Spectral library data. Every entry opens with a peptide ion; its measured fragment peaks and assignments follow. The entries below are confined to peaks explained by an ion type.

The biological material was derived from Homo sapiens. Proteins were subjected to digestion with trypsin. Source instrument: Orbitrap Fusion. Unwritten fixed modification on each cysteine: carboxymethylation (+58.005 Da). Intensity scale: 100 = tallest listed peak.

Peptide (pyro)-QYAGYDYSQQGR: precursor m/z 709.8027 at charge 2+
136.076; 48 (imm(Y))
232.140; 17 (y2)
336.120; 18 (int. GYD)
346.141; 53 (b3)
403.162; 42 (b4)
575.292; 73 (y5)
738.356; 69 (y6)
835.376; 22 (y7-18)
853.385; 100 (y7)
Match confidence: high, 99%

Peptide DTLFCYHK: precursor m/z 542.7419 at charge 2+
110.071; 38 (imm(H))
120.081; 26 (imm(F))
129.102; 36 (y1-18)
130.086; 12 (y1-17)
136.076; 19 (imm(Y))
147.113; 24 (y1)
189.087; 53 (a2)
217.082; 30 (b2)
266.160; 24 (y2-18)
284.169; 39 (y2)
312.155; 35 (b3-18)
608.254; 49 (y4)
755.320; 100 (y5)
868.408; 37 (y6)
Match confidence: high, 99%

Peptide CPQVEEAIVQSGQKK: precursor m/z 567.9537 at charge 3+
129.102; 83 (y1-18)
147.113; 42 (y1)
547.328; 55 (y5)
608.838; 43 (y11^2)
658.360; 58 (y12^2)
675.388; 100 (y6)
774.451; 70 (y7)
815.325; 50 (b7)
Match confidence: high, 99%